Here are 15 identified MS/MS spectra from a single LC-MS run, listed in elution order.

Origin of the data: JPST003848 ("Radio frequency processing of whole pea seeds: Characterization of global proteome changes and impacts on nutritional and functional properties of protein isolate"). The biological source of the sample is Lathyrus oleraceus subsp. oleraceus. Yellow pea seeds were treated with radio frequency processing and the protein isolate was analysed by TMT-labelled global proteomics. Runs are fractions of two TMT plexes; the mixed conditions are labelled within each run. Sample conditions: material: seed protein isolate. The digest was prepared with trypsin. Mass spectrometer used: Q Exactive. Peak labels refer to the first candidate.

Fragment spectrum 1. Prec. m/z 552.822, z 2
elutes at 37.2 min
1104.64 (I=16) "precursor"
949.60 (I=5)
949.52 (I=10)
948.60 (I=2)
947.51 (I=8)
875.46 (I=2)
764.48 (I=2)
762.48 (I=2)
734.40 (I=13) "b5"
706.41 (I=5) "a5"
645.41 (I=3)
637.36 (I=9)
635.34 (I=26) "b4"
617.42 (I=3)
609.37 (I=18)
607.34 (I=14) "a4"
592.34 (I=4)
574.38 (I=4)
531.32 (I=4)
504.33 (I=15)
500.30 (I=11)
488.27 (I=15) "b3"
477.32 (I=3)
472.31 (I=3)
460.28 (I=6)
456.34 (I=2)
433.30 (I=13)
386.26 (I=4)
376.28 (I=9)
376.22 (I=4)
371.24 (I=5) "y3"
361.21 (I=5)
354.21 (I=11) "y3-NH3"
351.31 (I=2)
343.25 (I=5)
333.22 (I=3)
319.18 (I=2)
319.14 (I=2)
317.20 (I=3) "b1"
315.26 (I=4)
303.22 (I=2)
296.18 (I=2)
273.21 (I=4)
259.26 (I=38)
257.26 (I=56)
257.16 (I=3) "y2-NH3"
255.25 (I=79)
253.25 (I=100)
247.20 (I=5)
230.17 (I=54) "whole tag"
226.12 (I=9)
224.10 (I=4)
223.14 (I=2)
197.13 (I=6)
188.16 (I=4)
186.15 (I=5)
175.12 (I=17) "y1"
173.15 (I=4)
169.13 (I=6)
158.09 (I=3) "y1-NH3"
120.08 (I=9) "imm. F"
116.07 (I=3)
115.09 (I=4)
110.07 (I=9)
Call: [TMT6plex]-SNGFVPVR [0.95]
Formula: C47[13C]4H82N13[15N]O13

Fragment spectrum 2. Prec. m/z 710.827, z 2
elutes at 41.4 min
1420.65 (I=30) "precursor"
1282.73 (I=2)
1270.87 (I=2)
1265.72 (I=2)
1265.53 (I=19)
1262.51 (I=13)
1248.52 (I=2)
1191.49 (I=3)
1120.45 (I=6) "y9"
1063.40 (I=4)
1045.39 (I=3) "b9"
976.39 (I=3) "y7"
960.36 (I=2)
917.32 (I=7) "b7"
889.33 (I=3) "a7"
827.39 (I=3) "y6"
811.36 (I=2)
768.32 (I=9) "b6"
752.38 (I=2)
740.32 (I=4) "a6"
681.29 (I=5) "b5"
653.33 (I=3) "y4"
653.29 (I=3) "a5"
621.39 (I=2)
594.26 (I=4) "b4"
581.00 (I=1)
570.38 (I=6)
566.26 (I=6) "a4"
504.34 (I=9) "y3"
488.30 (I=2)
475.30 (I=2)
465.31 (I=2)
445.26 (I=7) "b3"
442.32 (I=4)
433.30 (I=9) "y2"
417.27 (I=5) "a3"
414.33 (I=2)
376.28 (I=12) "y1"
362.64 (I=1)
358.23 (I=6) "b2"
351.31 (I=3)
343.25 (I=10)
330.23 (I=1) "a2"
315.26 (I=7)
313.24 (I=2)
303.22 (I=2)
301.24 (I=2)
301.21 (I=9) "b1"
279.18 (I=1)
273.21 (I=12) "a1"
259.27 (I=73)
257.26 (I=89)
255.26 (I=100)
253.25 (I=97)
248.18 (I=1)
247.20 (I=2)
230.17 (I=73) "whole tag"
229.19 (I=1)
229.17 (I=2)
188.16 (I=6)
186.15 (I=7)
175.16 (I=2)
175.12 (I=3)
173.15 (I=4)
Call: [+229.1629]-AGSC[+45.9877]SSC[+45.9877]AGK[+229.1629] [0.90]

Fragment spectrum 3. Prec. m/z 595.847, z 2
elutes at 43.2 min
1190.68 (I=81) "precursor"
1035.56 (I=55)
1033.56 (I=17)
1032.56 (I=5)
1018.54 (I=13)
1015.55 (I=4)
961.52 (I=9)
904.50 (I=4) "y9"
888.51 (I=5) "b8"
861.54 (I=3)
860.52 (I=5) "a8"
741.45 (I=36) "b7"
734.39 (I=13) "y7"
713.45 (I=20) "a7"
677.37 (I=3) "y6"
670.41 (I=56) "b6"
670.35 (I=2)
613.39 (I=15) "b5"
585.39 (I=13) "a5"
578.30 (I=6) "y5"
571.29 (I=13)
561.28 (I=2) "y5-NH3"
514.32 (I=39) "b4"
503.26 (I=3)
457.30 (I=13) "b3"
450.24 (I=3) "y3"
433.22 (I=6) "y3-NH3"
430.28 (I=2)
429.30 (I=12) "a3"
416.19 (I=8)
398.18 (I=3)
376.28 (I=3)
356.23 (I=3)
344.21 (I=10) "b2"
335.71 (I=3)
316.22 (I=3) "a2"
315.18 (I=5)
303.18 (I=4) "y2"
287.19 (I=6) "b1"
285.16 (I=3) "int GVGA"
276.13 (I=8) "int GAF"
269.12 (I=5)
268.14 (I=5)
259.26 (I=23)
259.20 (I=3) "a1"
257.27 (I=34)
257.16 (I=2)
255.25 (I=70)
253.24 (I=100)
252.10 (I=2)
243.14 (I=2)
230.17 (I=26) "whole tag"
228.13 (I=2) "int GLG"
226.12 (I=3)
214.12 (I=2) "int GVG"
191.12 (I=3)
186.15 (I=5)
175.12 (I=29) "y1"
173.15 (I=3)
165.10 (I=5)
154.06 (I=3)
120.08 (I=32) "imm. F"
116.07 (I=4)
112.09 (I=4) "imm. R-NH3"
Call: [TMT6plex]-GGLGVGAFQR [0.99]
Formula: C50[13C]4H88N15[15N]O14

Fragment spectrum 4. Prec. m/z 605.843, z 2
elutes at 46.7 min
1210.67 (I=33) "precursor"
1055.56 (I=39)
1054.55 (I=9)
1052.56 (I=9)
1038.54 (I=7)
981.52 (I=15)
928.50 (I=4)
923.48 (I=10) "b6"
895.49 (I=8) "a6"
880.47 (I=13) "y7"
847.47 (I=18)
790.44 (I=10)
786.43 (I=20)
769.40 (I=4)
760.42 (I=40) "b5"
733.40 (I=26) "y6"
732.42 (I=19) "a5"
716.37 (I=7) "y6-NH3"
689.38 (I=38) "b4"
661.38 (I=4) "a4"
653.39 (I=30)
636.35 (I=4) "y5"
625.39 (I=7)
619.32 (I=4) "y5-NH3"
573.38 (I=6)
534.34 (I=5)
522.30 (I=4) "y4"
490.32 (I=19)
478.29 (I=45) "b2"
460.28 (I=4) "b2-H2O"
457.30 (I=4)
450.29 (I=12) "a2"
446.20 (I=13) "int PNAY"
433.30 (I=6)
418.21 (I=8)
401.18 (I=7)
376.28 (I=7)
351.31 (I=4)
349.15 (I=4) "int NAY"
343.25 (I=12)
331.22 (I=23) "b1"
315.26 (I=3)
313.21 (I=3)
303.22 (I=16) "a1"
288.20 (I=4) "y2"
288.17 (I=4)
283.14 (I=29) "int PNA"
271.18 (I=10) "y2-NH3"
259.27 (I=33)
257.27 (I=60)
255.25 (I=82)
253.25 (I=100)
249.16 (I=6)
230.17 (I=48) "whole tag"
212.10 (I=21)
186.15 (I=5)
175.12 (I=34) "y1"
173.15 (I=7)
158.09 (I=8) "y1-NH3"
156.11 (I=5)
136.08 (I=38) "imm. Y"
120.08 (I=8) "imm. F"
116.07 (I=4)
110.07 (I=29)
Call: [TMT6plex]-TFPNAYIR [0.99]
Formula: C54[13C]4H88N13[15N]O14

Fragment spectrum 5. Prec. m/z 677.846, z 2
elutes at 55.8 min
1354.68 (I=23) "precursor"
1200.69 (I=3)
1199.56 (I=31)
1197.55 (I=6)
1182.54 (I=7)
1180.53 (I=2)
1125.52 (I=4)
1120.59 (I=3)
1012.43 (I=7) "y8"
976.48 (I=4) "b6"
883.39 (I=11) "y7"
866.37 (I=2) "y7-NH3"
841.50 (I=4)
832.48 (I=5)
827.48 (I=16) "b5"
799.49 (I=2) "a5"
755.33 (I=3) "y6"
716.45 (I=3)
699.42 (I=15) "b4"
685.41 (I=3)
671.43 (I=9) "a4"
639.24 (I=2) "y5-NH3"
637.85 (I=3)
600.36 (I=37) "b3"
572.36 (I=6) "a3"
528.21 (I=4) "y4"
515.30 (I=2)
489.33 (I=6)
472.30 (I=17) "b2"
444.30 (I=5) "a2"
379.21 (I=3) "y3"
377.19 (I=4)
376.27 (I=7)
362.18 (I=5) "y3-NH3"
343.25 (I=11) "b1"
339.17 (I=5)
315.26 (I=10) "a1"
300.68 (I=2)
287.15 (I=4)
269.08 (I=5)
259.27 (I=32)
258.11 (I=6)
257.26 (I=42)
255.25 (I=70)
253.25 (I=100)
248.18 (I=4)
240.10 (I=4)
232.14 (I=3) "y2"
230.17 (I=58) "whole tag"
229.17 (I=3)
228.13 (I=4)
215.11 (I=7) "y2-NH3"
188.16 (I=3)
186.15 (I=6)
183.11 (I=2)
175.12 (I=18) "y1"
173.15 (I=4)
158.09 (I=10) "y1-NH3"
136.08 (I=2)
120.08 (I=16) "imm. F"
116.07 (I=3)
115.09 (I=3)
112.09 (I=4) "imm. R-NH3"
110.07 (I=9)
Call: [+229.1629]-LEQVQC[+45.9877]FGR [0.90]

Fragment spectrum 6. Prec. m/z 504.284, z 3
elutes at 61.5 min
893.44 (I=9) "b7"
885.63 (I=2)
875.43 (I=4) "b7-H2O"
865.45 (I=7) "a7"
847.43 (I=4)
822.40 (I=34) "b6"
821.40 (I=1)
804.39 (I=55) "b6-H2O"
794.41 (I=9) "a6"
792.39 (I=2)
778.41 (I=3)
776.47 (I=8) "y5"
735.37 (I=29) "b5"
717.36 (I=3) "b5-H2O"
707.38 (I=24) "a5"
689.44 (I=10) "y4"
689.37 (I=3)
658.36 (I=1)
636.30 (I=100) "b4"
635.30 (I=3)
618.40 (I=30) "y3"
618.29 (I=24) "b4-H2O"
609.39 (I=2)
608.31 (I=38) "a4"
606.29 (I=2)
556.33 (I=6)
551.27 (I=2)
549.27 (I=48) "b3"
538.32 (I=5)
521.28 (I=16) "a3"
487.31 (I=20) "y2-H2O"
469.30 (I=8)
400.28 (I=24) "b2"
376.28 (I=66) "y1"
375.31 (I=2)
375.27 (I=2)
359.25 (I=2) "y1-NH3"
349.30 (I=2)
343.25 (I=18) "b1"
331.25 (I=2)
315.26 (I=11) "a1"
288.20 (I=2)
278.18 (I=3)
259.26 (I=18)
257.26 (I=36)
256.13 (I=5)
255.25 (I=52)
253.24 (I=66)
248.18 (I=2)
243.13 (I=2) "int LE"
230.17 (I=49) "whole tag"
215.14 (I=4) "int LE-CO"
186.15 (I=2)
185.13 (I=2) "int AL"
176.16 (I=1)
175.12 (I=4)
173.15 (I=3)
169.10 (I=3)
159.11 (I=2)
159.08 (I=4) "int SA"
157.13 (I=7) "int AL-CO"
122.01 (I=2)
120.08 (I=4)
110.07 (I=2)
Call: [+229.1629]-LGC[+45.9877]SVSALEK[+229.1629] [0.90]

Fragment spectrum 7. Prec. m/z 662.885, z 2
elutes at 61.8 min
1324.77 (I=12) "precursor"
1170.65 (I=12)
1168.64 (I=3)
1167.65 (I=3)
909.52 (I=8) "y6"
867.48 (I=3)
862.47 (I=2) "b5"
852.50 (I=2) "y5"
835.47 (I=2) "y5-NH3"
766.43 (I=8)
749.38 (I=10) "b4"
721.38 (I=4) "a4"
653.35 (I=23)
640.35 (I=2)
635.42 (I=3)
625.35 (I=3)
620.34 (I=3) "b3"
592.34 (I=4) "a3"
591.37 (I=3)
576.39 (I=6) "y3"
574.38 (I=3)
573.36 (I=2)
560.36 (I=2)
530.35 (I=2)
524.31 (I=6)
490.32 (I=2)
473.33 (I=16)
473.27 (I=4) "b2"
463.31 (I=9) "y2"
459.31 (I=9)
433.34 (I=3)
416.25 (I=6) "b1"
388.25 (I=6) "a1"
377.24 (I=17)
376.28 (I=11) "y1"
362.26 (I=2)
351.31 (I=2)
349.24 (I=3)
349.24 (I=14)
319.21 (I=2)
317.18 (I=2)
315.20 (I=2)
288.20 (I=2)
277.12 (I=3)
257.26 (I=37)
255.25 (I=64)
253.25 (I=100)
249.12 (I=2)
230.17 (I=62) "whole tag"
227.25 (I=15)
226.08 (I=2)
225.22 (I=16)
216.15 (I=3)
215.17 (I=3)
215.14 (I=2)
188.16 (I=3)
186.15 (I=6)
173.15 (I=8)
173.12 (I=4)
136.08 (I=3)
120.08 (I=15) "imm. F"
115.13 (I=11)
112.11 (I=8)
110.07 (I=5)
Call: [TMT6plex]-WGFELSK[TMT6plex] [0.90]
Formula: C58[13C]8H99N11[15N]2O15

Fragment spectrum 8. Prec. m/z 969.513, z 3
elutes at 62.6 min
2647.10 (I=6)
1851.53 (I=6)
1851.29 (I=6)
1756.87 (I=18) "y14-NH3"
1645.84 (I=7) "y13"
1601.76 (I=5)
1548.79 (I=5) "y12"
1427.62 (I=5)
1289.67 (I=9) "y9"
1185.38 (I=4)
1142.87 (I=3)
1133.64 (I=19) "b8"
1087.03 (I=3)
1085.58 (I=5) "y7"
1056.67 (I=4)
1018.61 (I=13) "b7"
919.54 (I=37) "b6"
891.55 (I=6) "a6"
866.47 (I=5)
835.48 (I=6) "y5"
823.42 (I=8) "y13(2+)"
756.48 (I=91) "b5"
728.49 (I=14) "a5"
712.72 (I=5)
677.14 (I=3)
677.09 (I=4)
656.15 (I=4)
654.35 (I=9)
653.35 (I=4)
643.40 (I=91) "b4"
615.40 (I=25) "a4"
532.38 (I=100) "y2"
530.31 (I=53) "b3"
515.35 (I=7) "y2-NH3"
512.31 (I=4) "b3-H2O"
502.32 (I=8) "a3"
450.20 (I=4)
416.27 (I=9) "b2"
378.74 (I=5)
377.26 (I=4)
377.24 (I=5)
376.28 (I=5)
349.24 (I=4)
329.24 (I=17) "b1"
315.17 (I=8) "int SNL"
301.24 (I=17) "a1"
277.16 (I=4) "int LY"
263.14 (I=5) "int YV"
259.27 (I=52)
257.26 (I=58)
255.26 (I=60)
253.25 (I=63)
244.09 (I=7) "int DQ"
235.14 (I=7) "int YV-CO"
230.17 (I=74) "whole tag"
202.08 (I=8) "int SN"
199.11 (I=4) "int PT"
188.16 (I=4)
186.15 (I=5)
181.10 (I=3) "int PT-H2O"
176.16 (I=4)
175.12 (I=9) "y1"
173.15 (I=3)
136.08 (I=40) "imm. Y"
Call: [TMT6plex]-VSNLLYVDQPTGTGFSYSTDK[TMT6plex]R [0.99]
Formula: C124[13C]8H206N30[15N]2O41

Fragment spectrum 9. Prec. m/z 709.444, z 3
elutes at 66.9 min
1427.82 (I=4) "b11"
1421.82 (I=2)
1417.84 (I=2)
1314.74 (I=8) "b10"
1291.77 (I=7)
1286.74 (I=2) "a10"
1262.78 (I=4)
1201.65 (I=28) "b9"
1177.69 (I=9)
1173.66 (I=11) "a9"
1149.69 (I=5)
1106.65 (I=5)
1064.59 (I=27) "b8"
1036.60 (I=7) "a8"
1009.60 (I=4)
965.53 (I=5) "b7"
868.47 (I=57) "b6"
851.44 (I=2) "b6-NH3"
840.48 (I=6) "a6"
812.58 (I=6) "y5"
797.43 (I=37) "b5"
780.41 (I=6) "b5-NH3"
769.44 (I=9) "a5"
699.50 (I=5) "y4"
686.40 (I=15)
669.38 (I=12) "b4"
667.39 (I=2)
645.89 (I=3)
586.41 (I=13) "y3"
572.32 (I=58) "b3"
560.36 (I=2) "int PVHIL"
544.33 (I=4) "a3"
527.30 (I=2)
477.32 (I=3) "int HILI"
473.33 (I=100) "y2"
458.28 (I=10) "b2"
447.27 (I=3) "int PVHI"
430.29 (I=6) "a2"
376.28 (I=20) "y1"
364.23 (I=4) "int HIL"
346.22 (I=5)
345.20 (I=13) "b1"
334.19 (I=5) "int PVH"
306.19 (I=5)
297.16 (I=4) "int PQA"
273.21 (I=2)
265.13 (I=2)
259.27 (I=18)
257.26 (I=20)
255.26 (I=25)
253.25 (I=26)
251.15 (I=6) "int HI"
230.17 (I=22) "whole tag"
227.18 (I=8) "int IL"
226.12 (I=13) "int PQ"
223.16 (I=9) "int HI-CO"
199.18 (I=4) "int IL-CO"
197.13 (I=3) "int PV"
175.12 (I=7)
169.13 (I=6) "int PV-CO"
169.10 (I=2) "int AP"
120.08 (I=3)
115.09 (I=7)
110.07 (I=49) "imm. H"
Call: [TMT6plex]-DINPQAPVHILIIPK[TMT6plex] [0.99]
Formula: C94[13C]8H170N22[15N]2O24

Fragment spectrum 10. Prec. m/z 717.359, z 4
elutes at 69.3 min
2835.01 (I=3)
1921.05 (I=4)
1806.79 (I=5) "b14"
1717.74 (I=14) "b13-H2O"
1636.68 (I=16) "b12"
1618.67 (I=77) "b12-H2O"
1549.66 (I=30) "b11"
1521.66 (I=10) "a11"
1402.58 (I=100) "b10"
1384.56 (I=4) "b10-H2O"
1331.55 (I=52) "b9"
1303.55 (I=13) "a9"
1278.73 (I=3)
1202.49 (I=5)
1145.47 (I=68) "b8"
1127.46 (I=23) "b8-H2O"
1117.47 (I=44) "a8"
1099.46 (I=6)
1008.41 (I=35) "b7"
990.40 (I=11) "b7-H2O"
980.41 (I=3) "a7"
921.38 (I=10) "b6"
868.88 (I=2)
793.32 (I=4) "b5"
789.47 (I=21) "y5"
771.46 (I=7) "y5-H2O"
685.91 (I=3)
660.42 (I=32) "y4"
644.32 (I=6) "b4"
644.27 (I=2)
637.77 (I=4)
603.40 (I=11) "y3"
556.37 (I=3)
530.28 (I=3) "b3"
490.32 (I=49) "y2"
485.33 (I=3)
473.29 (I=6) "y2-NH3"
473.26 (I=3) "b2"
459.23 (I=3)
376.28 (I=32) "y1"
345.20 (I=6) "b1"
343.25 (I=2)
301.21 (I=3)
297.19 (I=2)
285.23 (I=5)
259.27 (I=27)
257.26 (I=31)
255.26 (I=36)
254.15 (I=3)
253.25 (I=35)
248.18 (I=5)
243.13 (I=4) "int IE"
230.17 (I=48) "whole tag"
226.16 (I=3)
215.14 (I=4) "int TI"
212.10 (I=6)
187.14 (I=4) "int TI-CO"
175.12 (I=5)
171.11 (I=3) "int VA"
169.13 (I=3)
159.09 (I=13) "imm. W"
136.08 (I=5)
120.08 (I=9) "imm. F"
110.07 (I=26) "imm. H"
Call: [+229.1629]-DQGNC[+45.9877]QSHWAFSVAGTIEGLNK[+229.1629] [0.90]

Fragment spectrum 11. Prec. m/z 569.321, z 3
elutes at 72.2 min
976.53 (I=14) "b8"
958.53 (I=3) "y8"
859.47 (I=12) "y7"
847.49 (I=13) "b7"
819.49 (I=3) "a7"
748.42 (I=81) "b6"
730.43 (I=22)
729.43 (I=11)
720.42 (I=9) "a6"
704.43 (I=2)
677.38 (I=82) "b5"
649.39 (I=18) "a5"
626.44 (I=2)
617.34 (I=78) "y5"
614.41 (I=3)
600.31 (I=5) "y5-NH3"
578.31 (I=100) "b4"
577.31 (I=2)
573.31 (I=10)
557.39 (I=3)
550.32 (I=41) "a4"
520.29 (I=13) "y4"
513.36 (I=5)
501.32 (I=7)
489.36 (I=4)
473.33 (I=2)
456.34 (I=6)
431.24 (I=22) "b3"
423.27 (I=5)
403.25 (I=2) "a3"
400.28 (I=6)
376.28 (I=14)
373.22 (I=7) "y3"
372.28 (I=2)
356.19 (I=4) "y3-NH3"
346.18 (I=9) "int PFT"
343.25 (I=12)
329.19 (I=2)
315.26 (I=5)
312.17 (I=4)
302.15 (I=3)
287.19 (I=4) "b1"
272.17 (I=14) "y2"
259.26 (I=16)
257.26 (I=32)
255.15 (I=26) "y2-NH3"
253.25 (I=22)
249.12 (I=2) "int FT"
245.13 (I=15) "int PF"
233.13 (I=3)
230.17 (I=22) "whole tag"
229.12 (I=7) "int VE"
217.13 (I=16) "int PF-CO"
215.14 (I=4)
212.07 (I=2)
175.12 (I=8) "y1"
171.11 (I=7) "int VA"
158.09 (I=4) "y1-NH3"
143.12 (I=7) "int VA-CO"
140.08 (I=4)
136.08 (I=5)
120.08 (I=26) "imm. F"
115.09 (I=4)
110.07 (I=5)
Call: [TMT6plex]-GSGFVAVEIPFTPR [0.99]
Formula: C77[13C]4H125N18[15N]O21

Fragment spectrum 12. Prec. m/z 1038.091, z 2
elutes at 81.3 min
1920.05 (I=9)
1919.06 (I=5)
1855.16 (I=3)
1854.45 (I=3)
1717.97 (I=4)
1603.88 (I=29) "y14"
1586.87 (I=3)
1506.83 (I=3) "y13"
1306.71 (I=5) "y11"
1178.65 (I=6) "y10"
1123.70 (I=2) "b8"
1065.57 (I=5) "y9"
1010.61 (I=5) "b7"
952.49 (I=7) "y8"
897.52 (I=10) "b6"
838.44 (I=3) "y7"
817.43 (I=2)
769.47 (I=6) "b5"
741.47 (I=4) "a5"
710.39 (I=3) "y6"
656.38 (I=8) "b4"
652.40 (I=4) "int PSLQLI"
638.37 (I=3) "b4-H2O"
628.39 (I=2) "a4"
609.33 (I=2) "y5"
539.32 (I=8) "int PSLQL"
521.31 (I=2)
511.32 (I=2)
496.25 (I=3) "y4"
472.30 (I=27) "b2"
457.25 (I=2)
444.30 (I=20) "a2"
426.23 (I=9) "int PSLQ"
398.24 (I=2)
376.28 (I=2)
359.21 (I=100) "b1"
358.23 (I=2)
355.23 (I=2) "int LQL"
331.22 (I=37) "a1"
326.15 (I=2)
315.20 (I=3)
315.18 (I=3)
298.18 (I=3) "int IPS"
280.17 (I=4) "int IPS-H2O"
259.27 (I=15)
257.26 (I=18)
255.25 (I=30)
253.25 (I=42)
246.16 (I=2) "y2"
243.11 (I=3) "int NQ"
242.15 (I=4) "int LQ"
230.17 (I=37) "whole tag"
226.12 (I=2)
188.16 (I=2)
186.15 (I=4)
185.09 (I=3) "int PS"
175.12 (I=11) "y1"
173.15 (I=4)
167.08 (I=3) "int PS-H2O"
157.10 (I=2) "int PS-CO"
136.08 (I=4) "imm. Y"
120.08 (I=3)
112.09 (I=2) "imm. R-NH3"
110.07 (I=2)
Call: [TMT6plex]-EIPSLQLINQTLSYAR [0.99]
Formula: C90[13C]4H156N23[15N]O28

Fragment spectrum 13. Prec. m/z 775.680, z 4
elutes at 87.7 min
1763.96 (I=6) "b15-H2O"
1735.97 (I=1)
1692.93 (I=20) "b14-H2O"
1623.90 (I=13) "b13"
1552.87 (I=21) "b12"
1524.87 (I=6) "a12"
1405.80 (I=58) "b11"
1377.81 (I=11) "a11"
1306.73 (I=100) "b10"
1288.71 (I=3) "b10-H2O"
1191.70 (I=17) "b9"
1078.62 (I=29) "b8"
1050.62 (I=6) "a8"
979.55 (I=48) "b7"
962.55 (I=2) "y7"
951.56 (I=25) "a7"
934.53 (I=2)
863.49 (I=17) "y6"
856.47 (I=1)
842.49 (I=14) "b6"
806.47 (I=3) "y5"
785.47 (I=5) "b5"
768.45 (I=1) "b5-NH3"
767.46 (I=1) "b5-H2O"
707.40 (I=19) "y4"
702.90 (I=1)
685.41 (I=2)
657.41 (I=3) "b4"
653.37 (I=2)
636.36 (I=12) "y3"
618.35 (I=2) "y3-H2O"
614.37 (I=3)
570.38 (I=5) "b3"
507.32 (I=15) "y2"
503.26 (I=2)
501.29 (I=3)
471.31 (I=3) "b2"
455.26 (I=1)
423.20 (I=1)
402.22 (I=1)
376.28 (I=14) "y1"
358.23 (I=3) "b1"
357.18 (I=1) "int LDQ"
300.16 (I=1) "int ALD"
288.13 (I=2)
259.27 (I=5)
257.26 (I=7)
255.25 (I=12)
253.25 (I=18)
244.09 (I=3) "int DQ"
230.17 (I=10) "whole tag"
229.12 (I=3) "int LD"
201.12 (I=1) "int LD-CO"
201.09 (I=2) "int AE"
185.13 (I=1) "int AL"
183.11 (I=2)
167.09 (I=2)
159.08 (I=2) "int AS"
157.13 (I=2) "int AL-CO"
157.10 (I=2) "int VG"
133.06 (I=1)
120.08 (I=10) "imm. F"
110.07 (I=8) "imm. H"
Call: [TMT6plex]-QLVSQGHVLDVFASALDQVGVAEMK[TMT6plex] [0.99]
Formula: C132[13C]8H229N33[15N]2O41S

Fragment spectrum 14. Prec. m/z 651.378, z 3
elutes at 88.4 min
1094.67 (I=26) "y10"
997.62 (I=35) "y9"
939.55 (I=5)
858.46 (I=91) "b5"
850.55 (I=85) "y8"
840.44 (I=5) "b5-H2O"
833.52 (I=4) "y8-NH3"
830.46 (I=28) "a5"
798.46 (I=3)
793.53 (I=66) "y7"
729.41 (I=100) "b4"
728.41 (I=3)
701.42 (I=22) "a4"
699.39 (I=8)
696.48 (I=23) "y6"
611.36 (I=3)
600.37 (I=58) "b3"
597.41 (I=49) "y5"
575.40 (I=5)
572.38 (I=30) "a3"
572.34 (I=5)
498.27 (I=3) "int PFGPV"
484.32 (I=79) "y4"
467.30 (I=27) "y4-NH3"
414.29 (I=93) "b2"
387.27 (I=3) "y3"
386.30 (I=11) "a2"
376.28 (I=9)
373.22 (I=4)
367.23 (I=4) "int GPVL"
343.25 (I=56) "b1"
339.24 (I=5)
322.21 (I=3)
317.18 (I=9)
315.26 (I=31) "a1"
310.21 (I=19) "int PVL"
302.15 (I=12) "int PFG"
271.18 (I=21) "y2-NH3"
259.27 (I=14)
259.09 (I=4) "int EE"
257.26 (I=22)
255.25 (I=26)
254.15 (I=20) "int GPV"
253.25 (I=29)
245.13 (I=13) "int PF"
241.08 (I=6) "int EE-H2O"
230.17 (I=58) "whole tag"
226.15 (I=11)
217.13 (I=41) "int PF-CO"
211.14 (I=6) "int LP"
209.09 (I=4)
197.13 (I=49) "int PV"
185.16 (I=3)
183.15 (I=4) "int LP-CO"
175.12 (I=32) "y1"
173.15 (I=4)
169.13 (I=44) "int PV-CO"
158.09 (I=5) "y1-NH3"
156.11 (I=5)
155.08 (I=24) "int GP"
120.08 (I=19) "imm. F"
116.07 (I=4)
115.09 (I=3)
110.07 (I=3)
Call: [TMT6plex]-IAWEEPFGPVLPVIR [0.99]
Formula: C92[13C]4H147N20[15N]O22

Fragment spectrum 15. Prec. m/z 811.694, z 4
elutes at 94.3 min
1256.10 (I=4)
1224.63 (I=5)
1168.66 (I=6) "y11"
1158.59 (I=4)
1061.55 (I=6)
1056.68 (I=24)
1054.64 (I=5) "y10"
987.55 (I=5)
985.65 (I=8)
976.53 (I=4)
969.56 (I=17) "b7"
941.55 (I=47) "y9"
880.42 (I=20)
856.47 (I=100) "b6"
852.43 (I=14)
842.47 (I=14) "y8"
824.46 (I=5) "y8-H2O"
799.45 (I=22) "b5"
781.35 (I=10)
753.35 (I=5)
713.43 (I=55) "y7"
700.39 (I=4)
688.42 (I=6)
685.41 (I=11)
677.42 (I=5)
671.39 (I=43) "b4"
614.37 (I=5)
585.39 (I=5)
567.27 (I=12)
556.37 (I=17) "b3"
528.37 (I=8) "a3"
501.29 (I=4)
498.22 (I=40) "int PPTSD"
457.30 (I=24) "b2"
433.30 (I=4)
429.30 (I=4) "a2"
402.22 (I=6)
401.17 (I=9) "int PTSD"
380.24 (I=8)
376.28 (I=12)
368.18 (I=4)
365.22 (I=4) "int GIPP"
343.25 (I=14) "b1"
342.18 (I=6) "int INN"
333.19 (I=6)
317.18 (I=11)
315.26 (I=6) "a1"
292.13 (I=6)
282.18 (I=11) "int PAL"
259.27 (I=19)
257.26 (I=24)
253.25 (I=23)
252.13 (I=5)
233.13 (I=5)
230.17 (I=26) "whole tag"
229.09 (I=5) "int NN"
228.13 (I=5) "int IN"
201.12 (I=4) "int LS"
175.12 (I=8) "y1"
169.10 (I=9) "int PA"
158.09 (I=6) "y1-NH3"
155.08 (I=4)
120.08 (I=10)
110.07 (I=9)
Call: [TMT6plex]-LNVDQGIPPTSDPWVINNIVEPALLSGR [0.90]
Formula: C143[13C]4H236N37[15N]O44